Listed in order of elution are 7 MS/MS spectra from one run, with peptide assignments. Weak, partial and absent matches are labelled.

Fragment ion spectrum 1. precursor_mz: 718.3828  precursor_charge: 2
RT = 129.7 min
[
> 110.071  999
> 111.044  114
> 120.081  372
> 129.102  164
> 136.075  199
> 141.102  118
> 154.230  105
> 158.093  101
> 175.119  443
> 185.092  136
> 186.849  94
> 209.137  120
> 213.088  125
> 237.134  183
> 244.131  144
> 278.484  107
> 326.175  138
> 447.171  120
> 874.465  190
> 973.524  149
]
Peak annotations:
- y1, 175.119
- y8, 874.465
- y9, 973.524
- b2, 213.088
- b3, 326.175
- y1-NH3, 158.093
- a2, 185.092
- int. HV, 237.134
- imm. H, 110.071
First choice: DPLHVSDIVSPTR (confidence 0.80)

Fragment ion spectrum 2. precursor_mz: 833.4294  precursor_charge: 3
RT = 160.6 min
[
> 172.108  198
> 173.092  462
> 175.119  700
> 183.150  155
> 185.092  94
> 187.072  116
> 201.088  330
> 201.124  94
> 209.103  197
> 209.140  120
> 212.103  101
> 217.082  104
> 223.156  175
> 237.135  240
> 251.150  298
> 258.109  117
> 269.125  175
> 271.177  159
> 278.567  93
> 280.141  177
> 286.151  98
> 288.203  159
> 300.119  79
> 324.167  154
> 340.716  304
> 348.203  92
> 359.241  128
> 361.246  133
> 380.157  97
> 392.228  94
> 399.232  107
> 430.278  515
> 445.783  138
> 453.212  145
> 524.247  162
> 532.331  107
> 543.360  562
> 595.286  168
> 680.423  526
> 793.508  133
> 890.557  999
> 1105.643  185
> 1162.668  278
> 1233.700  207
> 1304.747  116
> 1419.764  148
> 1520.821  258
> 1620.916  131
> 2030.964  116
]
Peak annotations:
- y1, 175.119
- y2, 288.203
- y3, 359.241
- y4, 430.278
- y5, 543.360
- y6, 680.423
- y6++, 340.716
- y7, 793.508
- y8, 890.557
- y8++, 445.783
- y10, 1105.643
- y11, 1162.668
- y12, 1233.700
- y13, 1304.747
- y14, 1419.764
- y15, 1520.821
- b2, 201.088
- b3, 258.109
- y2-NH3, 271.177
- a2, 173.092
- int. EG, 187.072
- int. VT, 201.124
- int. AH, 209.103
- int. HV-CO, 209.140
- int. GGP, 212.103
- int. TD, 217.082
- int. LH-CO, 223.156
- int. HV, 237.135
- int. LH, 251.150
- int. GGPG, 269.125
- int. AAH, 280.141
- int. PLH, 348.203
- int. HVTD, 453.212
First choice: AEGGPGMAAHVTDAAGNTPLHLAALR (confidence 0.99)
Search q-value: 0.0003
Protein match: Flagellar associated protein (CHLRE_14g614850v5, A0A2K3CXH6)
Protein positions: 312-337
Cleavage: one end was not made by the enzyme

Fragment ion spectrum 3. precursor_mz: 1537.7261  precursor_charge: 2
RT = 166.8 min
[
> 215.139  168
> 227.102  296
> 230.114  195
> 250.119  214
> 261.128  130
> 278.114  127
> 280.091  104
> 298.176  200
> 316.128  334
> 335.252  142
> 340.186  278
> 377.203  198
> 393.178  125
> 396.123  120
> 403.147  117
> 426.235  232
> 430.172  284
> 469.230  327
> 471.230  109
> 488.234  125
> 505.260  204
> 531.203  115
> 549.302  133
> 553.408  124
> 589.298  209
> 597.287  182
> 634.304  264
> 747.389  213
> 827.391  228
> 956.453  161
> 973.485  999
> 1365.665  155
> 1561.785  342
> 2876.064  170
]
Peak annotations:
- y3, 377.203
- y4, 505.260
- y5, 634.304
- y6, 747.389
- y8, 973.485
- y11, 1365.665
- y13, 1561.785
- b2, 316.128
- b3, 430.172
- y4-NH3, 488.234
- y8-NH3, 956.453
- int. PE, 227.102
- int. TQ, 230.114
- int. NY-CO, 250.119
- int. NY, 278.114
- int. PVT, 298.176
- int. PEL, 340.186
- int. TQY, 393.178
- int. SGEE, 403.147
- int. PVTQ, 426.235
- int. PELE, 469.230
- int. PVTQY, 589.298
- int. PELEQ, 597.287
First choice: WENYSSGEELFGLPVTQYPELEQTEK via the M+1 peak (confidence 0.90)
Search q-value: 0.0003
Protein match: Dynein gamma chain, flagellar outer arm (ODA2, Q39575)
Protein positions: 1221-1246

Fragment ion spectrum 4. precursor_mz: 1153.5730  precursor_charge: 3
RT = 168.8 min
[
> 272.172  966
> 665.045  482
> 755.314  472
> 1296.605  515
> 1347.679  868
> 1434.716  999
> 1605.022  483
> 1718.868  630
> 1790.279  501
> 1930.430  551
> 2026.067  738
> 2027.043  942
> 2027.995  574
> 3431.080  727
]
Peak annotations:
- y12, 1347.679
- y13, 1434.716
- y15, 1718.868
- y18, 2026.067
First choice: VNGC(cam)AAGAVGGPYAWPPLFHSPGVQSELAEVYR via the M+2 peak (confidence 0.40) / VN(deam)GC(cam)AAGAVGGPYAWPPLFHSPGVQSELAEVYR via the M+1 peak (confidence 0.20)

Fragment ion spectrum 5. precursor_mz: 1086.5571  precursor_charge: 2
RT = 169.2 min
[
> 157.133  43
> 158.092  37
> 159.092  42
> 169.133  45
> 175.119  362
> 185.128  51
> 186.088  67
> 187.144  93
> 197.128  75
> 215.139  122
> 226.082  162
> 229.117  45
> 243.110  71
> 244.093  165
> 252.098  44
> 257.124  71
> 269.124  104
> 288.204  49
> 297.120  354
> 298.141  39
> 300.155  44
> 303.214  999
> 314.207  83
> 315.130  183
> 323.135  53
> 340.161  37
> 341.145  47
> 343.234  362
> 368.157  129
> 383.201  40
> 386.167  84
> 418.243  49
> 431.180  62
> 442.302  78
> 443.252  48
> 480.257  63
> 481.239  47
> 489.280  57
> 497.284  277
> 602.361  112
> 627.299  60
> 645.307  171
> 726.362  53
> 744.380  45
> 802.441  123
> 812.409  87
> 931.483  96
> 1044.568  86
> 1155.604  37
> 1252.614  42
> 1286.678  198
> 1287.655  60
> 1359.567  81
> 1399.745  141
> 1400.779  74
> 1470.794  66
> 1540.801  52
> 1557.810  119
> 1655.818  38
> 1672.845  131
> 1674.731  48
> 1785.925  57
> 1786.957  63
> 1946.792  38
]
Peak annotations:
- y1, 175.119
- y2, 303.214
- y3, 418.243
- y4, 489.280
- y5, 602.361
- y7, 802.441
- y8, 931.483
- y9, 1044.568
- y11, 1286.678
- y12, 1399.745
- y13, 1470.794
- y14, 1557.810
- y15, 1672.845
- y16, 1785.925
- b2, 244.093
- b3, 315.130
- b4, 386.167
- y1-NH3, 158.092
- y10-NH3, 1155.604
- y14-NH3, 1540.801
- y15-NH3, 1655.818
- b2-H2O, 226.082
- b3-H2O, 297.120
- b4-H2O, 368.157
- b5-H2O, 481.239
- int. AL-CO, 157.133
- int. AL, 185.128
- int. NA, 186.088
- int. LD, 229.117
- int. NQ, 243.110
- int. NAA, 257.124
- int. ALD, 300.155
First choice: ENAALDSALNQLEAELADKR via the M+1 peak (confidence 0.99)
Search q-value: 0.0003
Protein match: CCDC113/CCDC96 coiled-coil domain-containing protein (CHLRE_03g160050v5, A0A2K3DWC0)
Protein positions: 374-393

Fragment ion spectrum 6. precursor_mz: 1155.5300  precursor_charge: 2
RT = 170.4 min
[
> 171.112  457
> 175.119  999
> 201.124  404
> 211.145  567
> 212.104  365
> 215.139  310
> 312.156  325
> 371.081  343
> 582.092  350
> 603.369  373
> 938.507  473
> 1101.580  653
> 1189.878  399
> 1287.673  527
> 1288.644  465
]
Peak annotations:
- y1, 175.119
- y5, 603.369
- y8, 938.507
- y9, 1101.580
- y10, 1287.673
- b2, 171.112
- int. VT, 201.124
First choice: AVTSGDGM(ox)TADWYSFTPAFLR via the M+1 peak (confidence 0.90)
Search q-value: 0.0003
Protein match: GMP synthase [glutamine-hydrolyzing] (CHLRE_02g092900v5, Q84UB2)
Protein positions: 484-504

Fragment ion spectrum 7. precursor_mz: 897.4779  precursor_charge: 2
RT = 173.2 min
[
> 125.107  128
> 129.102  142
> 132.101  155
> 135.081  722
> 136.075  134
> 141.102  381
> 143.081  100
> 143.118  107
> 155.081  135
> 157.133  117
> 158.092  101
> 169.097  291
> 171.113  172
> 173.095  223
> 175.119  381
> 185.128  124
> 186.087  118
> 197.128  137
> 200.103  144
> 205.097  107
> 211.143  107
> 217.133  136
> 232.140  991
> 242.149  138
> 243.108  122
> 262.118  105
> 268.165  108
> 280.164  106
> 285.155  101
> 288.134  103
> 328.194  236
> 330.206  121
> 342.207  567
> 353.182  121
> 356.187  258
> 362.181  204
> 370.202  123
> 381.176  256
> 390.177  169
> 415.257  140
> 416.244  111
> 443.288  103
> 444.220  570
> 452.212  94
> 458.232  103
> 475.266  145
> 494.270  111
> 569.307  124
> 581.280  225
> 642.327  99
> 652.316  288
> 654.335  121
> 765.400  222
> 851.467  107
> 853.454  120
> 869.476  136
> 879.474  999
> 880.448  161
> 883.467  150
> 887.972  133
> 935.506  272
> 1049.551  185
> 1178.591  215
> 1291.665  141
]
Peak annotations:
- y1, 175.119
- y2, 232.140
- y4, 444.220
- y5, 581.280
- y6, 652.316
- y7, 765.400
- y9, 935.506
- y10, 1049.551
- y11, 1178.591
- y12, 1291.665
- b2, 171.113
- y1-NH3, 158.092
- a2, 143.118
- int. GGA, 186.087
- int. GAI, 242.149
- int. GFG, 262.118
- int. NGL, 285.155
First choice: IGFGGAIENGLIAHPDGR (confidence 0.99)
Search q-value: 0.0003
Cleavage: one end was not made by the enzyme

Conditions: The sample material stems from Chlamydomonas reinhardtii. Conditions of this sample: strain: M32; genotype: wild type; material: isolated cilia. The protease here was trypsin. Instrument: Q Exactive HF (fragmentation by HCD).